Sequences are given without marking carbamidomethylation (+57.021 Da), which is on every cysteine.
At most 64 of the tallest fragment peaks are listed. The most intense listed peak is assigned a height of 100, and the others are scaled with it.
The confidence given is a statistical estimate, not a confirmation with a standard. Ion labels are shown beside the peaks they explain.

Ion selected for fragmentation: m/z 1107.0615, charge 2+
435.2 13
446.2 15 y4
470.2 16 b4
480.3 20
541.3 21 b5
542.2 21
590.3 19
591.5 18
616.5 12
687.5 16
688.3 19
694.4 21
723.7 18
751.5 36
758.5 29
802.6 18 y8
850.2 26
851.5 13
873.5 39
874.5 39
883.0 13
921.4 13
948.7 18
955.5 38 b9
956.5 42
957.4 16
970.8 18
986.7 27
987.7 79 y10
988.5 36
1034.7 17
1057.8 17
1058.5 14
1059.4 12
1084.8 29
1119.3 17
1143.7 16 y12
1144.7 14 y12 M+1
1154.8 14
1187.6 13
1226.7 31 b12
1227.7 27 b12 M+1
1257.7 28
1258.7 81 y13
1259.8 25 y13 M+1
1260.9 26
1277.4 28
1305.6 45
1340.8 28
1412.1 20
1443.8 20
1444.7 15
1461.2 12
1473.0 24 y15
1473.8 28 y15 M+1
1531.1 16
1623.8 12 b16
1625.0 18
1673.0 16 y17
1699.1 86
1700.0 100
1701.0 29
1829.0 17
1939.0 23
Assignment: (-17.03)-QNPFASIDVDGVGQLVSGAVEK
How sure: 0.90
Not ruled out: NGTLEPASWAEAIDAAVAGLTR (0.05)
Another sequence also explains some of the peaks.
Chemical formula: C97H153N25O34 | Calculated monoisotopic mass: 2212.1012 Da | Precursor error: +3.3 ppm | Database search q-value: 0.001

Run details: The sample is from Cutibacterium granulosum DSM 20700. Protease for the digest: trypsin. MS/MS on Orbitrap Fusion Lumos, fragmentation by CID. The fragment scans are low resolution (about ±0.5 m/z).